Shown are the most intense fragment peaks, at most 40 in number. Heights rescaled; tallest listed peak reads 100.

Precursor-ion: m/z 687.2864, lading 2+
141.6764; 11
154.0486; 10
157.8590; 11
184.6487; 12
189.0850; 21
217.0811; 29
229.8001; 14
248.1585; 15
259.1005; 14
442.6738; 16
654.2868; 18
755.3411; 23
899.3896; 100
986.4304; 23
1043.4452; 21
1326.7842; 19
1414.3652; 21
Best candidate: SENGSGSTM(ox)MQTK
Probability: 50%
Also possible: SENGSGSTMM(ox)QTK, probability 45%
The fragments leave the site open.
Protein: Smoothelin (SMTN, P53814)
Labelled peaks, assuming the first: 189.0850 (a2), 217.0811 (b2), 248.1585 (y2), 259.1005 (internal-NGS), 654.2868 (y5), 755.3411 (y6), 899.3896 (y8), 986.4304 (y9), 1043.4452 (y10)

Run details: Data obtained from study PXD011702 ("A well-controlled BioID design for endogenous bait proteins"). In terms of species, the sample is from Homo sapiens. HCT116 cells, doxorubicin 1 µM and biotin 50 µM for 24 h, RIPA lysis, streptavidin bead enrichment of biotinylated proteins, on-bead trypsin digestion, label-free LC-MS/MS on Q Exactive (HCD). Sample conditions: strain: HCT116; material: cells; treatment: doxorubicin and biotin; dose: doxorubicin 1 µM; biotin 50 µM; time: 24 h; medium: McCoy's 5A with dialyzed FBS; extract: streptavidin enrichment of biotinylated proteins. Digestion protease: trypsin. Measurements were performed with Q Exactive as the instrument. Fragments with a clear isotope pattern were recalculated as singly charged ions.